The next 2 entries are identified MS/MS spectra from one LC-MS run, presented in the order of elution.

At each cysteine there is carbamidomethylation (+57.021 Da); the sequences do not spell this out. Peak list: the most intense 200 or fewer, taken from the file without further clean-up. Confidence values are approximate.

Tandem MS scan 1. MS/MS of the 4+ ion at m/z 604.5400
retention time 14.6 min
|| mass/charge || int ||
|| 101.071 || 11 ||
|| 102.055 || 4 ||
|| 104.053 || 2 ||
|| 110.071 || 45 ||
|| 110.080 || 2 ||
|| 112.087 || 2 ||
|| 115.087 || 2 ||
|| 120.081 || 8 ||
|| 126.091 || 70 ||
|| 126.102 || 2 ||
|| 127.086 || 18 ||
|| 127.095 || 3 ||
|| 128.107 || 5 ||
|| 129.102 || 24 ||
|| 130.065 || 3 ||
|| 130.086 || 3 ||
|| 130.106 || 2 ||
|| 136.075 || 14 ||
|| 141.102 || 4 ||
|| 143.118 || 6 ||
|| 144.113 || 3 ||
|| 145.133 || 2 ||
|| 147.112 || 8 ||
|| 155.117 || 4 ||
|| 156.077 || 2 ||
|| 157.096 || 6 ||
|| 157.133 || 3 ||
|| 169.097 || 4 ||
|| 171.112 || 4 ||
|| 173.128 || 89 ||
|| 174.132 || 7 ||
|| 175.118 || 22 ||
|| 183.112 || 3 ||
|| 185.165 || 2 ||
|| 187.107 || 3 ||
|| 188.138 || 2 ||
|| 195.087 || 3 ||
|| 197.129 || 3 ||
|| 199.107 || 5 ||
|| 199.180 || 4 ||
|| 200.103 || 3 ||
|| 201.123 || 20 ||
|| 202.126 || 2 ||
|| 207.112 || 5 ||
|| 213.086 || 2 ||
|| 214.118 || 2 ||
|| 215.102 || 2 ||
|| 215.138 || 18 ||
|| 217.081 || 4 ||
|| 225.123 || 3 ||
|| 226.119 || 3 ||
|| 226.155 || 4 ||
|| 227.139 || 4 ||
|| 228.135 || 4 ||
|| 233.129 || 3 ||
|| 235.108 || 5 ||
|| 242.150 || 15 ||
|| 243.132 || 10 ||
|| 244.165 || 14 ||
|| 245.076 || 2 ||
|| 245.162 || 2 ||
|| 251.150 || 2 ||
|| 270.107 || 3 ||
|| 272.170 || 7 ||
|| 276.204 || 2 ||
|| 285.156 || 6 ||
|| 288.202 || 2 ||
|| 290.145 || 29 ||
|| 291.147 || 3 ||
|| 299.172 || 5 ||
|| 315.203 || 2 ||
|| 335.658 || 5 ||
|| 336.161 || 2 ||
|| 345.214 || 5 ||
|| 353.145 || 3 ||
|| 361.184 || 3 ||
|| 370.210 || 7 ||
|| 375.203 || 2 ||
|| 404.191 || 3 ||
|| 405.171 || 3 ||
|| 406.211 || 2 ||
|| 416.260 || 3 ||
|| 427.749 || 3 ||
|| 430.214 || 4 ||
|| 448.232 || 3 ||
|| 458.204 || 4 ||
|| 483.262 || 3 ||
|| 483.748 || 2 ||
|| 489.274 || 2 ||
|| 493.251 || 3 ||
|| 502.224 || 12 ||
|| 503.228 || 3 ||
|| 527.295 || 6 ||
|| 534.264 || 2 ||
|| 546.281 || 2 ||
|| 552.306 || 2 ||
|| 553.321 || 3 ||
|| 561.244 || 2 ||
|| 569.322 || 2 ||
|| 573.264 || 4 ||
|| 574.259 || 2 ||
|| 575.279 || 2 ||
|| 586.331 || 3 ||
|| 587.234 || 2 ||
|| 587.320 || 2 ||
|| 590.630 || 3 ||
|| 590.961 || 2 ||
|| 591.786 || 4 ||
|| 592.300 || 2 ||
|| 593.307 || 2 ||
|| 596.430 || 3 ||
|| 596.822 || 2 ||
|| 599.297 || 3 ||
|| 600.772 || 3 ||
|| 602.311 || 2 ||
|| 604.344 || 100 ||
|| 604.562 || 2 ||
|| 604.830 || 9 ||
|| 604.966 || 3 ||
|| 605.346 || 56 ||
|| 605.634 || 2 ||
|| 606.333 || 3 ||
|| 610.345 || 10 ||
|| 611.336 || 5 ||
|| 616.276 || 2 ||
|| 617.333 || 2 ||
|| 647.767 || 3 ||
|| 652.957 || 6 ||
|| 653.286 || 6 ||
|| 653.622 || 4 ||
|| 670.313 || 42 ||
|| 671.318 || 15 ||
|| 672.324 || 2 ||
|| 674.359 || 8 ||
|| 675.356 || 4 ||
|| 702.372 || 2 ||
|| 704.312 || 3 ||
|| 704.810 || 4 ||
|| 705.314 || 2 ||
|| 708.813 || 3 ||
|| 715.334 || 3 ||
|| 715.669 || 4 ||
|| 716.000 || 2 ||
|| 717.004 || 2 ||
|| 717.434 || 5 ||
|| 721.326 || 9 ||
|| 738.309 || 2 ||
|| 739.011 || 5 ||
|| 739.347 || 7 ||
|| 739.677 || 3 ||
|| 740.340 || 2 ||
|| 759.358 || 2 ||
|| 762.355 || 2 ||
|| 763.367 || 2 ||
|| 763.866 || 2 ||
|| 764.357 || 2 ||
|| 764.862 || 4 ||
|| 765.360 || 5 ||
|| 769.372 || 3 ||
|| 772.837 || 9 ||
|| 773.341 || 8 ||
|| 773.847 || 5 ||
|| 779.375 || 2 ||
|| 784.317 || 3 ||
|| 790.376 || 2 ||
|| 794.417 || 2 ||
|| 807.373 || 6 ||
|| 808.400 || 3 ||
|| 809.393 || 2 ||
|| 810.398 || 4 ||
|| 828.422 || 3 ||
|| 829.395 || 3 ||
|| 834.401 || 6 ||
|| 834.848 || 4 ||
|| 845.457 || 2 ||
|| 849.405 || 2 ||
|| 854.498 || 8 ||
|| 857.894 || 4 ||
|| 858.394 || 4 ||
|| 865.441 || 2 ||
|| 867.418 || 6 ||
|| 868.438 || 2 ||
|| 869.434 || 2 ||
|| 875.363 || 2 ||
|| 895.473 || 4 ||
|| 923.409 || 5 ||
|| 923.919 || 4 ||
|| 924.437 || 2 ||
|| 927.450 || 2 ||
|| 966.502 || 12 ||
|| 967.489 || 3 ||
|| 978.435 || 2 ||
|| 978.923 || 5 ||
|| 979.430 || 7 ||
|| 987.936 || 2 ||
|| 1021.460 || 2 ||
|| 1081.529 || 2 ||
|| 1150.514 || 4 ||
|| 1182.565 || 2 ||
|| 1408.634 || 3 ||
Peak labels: imm(Q) (101.071), imm(E) (102.055), imm(M) (104.053), imm(H) (110.071), imm(R-NH3) (112.087), imm(K(ac)-NH3) (126.091), imm(K(ac)-NH3) iso1 (127.095), int. PA-CO (141.102), imm(K(ac)) (143.118), int. PA (169.097), int. VA (171.112), a2 (173.128), a2 iso1 (174.132), y1 (175.118), b2-H2O (183.112), b2 (201.123), b2 iso1 (202.126), int. PD (213.086), int. DE-CO (217.081), int. LN (228.135), int. AK(+42.01) (242.150), a3 (244.165), int. DE (245.076), int. IH (251.150), y2 (290.145), y2 iso1 (291.147), int. K(+42.01)Q (299.172), y6++ (335.658), y6++ iso1 (336.161), int. AK(+42.01)Q (370.210), y7++ (404.191), y3 (405.171), int. K(+42.01)QM (430.214), y4 (502.224), y4 iso1 (503.228), b5-H2O (552.306), y5 (573.264), y11++ (647.767), y6 (670.313), y6 iso1 (671.318), y6 iso2 (672.324), y12++ (704.312), y12++ iso1 (704.810), y12++ iso2 (705.314), y18+++ (715.334), y18+++ iso1 (715.669), y18+++ iso2 (716.000), y19+++ (739.011), y19+++ iso1 (739.347), y19+++ iso2 (739.677), y13++ (772.837), y13++ iso1 (773.341), y13++ iso2 (773.847), y7 (807.373), y15++ (857.894), y15++ iso1 (858.394), y16++ (923.409), y17-H2O++ (978.435), y17-NH3++ (978.923), y17-NH3++ iso1 (979.430)
Best candidate: TVAK(+42.01)QMGIHLNDEEHPAPDDR - 99%
Observed mass: 2414.131 Da

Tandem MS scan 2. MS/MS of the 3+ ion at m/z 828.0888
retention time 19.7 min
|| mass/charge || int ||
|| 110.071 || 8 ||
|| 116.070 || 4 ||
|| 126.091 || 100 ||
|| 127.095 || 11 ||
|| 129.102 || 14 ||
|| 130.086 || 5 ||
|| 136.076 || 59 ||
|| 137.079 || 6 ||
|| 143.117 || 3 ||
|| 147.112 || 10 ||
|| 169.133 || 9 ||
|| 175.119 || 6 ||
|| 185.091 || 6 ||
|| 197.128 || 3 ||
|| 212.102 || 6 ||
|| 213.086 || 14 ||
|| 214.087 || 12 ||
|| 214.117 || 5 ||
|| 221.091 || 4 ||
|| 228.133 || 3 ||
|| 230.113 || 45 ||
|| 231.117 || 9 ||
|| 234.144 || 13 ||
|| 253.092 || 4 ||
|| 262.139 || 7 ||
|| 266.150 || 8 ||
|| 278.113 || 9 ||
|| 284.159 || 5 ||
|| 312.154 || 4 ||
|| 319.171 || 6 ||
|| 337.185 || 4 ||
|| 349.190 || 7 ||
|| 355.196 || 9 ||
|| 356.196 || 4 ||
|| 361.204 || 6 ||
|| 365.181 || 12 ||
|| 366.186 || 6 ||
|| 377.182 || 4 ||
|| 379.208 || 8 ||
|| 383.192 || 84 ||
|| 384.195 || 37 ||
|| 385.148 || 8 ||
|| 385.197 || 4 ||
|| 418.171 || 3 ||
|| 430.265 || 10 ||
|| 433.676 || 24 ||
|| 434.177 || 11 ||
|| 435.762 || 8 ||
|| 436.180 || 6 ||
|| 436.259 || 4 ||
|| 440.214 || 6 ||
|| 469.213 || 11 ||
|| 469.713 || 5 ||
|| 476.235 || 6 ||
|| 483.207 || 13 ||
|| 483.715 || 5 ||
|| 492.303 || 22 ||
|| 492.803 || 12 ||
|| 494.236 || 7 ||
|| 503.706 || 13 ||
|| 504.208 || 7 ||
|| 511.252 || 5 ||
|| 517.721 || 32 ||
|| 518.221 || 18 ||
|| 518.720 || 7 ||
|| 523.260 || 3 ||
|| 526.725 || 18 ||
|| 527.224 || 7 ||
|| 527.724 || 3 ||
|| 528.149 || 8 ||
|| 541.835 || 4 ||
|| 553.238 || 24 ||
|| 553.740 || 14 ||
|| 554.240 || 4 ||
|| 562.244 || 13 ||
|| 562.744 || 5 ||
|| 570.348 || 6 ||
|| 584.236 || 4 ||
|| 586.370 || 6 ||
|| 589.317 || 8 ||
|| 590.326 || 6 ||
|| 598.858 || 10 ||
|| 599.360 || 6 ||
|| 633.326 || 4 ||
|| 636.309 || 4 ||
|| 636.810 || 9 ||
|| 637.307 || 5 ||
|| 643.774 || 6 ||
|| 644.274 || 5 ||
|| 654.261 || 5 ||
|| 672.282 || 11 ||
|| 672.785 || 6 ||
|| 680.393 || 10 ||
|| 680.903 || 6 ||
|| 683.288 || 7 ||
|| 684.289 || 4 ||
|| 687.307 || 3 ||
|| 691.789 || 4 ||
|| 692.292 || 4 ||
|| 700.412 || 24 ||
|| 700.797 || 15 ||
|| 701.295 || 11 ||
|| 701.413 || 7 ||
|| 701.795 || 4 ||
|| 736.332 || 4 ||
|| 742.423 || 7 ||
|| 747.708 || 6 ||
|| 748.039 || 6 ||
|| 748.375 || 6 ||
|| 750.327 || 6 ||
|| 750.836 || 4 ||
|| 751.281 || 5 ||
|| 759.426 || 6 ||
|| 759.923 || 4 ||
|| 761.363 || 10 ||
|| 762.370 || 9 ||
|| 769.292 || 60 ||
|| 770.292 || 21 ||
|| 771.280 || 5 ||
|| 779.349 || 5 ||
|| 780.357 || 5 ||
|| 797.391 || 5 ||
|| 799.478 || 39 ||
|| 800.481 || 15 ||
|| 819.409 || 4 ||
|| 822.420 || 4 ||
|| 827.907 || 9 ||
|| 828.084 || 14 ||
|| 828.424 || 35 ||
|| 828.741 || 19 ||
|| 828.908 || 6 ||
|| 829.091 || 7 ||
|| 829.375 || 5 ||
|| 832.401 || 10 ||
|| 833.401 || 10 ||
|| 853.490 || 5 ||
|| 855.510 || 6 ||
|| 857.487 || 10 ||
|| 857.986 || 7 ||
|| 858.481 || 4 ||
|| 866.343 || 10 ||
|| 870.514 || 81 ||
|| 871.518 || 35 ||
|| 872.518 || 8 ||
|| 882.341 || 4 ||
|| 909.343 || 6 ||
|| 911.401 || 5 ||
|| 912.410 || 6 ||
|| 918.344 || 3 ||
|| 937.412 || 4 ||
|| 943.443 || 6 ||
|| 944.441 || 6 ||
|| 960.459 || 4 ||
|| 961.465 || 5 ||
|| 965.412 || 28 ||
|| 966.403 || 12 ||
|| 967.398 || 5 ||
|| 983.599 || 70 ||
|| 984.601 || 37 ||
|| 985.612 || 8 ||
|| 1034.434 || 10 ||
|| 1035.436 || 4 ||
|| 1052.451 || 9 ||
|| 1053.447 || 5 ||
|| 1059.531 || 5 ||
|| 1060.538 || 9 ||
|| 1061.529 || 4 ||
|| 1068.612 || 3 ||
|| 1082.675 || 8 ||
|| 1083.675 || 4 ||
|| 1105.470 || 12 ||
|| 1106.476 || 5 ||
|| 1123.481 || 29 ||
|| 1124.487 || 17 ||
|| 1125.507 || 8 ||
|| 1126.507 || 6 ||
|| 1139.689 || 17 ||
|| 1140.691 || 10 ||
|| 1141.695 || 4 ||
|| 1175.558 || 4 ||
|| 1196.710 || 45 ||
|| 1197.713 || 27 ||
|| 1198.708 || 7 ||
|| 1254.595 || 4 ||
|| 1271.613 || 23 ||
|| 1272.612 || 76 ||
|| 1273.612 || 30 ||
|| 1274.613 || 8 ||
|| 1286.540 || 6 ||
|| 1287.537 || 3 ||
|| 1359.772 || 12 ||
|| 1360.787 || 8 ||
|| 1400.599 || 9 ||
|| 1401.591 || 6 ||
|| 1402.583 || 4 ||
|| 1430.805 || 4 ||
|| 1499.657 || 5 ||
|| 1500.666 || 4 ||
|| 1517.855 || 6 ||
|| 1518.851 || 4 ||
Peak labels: imm(H) (110.071), imm(K(ac)-NH3) (126.091), imm(K(ac)-NH3) iso1 (127.095), y1-H2O (129.102), y1-NH3 (130.086), imm(Y) (136.076), imm(Y) iso1 (137.079), a1 (143.117), y1 (147.112), int. PV-CO (169.133), int. DP-CO (185.091), int. PV (197.128), int. DP (213.086), int. VN (214.117), int. YG (221.091), y2 (234.144), int. HD (253.092), int. PVS-H2O (266.150), int. YGG (278.113), int. PVS (284.159), int. DPV (312.154), int. PVSA (355.196), int. PVSA iso1 (356.196), int. YGGV (377.182), b3 (379.208), b6++ (385.148), y4 (430.265), b7++ (433.676), b7++ iso1 (434.177), y8++ (435.762), y8++ iso1 (436.259), b8++ (483.207), y9++ (492.303), y9++ iso1 (492.803), b4 (494.236), b9-H2O++ (517.721), b9-H2O++ iso1 (518.221), b9-H2O++ iso2 (518.720), b9++ (526.725), b9++ iso1 (527.224), b9++ iso2 (527.724), int. HDCD (528.149), y10++ (541.835), b10-H2O++ (553.238), b10-H2O++ iso1 (553.740), b10-H2O++ iso2 (554.240), b10++ (562.244), b10++ iso1 (562.744), y11++ (570.348), y5 (586.370), y12++ (598.858), y12++ iso1 (599.360), b11++ (643.774), b11++ iso1 (644.274), b5 (654.261), b12++ (672.282), b12++ iso1 (672.785), y13++ (680.393), b13-H2O++ (691.789), b13-NH3++ (692.292), y6 (700.412), b13++ (700.797), b13++ iso1 (701.295), y6 iso1 (701.413), b13++ iso2 (701.795), y21+++ (747.708), y21+++ iso1 (748.039), y21+++ iso2 (748.375), b14++ (750.327), b14++ iso1 (750.836), b6-H2O (751.281), y15++ (759.426), y15++ iso1 (759.923), b6 (769.292), b6 iso1 (770.292), y7 (799.478), y7 iso1 (800.481), precursor-NH3+++ (822.420), precursor+++ (828.084), precursor+++ iso1 (828.424), y8-NH3 (853.490), y17++ (857.487), y17++ iso1 (857.986), y17++ iso2 (858.481), b7 (866.343), y8 (870.514), y8 iso1 (871.518), y8 iso2 (872.518), a8 (937.412), b8 (965.412), y9 (983.599), y9 iso1 (984.601), y9 iso2 (985.612), b9-H2O (1034.434), b9-H2O iso1 (1035.436), b9 (1052.451), b9 iso1 (1053.447), y10 (1082.675), y10 iso1 (1083.675), b10-H2O (1105.470), b10-H2O iso1 (1106.476), b10 (1123.481), b10 iso1 (1124.487), y11 (1139.689), y11 iso1 (1140.691), y11 iso2 (1141.695), y12 (1196.710), y12 iso1 (1197.713), y12 iso2 (1198.708), b11 (1286.540), b11 iso1 (1287.537), y13 (1359.772), y13 iso1 (1360.787), b13 (1400.599), b13 iso1 (1401.591), b13 iso2 (1402.583), y14 (1430.805), b14 (1499.657), b14 iso1 (1500.666), y15 (1517.855), y15 iso1 (1518.851)
Best candidate: K(+42.01)AHDCDPVSAYGGVIAVNRPVSK - 98%
Observed mass: 2481.245 Da

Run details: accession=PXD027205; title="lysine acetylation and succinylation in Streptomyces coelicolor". The material is from Streptomyces coelicolor. Experimental condition: strain: M145; material: mycelium cells; medium: TSB with 50 mM glucose; time: log phase, 2 days. The proteins underwent trypsin digestion. How were the spectra acquired? On Q Exactive HF-X, using HCD.